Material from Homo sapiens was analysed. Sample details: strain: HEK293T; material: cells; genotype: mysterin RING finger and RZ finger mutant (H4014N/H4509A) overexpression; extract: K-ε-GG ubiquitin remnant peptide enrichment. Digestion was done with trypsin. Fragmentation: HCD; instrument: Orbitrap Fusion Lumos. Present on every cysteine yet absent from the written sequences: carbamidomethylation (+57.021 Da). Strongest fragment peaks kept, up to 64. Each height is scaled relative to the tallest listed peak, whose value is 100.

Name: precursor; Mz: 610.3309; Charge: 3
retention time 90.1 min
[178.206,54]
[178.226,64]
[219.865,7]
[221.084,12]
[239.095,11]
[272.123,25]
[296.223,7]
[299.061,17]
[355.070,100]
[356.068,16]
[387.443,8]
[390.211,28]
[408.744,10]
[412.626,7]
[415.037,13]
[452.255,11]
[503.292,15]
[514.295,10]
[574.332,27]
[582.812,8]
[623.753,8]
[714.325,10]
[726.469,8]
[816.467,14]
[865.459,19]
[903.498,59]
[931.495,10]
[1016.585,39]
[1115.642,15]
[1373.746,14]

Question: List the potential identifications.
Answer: VGDALEEVLSK[GG]ALSQR
Est. probability: 99%
Also possible: none

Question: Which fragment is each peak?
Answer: y7 (903.498), y8 (1016.585), y3 (390.211), y5 (574.332), b3 (272.123), y15(2+) (865.459), y9 (1115.642), y4 (503.292), y11 (1373.746), y6 (816.467), y7(2+) (452.255), b7 (714.325), y6(2+) (408.744), internal LSK[GG]A (514.295)